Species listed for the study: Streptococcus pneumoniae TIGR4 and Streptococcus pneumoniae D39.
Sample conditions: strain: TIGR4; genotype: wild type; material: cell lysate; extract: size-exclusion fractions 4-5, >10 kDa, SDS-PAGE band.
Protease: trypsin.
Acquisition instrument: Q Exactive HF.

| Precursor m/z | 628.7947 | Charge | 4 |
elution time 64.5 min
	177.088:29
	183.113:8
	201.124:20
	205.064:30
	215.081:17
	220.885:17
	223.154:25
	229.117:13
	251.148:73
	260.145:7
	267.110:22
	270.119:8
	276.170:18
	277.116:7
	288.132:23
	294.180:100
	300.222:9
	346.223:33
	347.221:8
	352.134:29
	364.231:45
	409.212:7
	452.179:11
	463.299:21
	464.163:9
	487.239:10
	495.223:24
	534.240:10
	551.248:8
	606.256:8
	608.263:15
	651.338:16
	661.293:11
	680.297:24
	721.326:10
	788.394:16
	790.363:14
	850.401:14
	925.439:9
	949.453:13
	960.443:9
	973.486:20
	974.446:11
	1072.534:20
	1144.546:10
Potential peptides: {"M(ox)GFEVEASHHEVAVGQHEIDFK": "probable, 90%"}
Formula: C110H162N30O36S | Intensity explained: 36% | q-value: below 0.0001
Matched peaks:
	177.088:29 (?)
	183.113:8 (?)
	201.124:20 (?)
	205.064:30 (b2)
	215.081:17 (?)
	220.885:17 (?)
	223.154:25 (?)
	229.117:13 (?)
	251.148:73 (?)
	260.145:7 (?)
	267.110:22 (?)
	270.119:8 (?)
	276.170:18 (y2-H2O)
	277.116:7 (?)
	288.132:23 (b3-CH4SO)
	294.180:100 (y2)
	300.222:9 (?)
	346.223:33 (?)
	347.221:8 (?)
	352.134:29 (b3)
	364.231:45 (?)
	409.212:7 (y3)
	452.179:11 (?)
	463.299:21 (?)
	464.163:9 (?)
	487.239:10 (y8(2+))
	495.223:24 (internal HEID)
	534.240:10 (?)
	551.248:8 (?)
	606.256:8 (?)
	608.263:15 (?)
	651.338:16 (y5)
	661.293:11 (?)
	680.297:24 (?)
	721.326:10 (?)
	788.394:16 (y6)
	790.363:14 (?)
	850.401:14 (?)
	925.439:9 (?)
	949.453:13 (?)
	960.443:9 (?)
	973.486:20 (y8)
	974.446:11 (?)
	1072.534:20 (y9)
	1144.546:10 (?)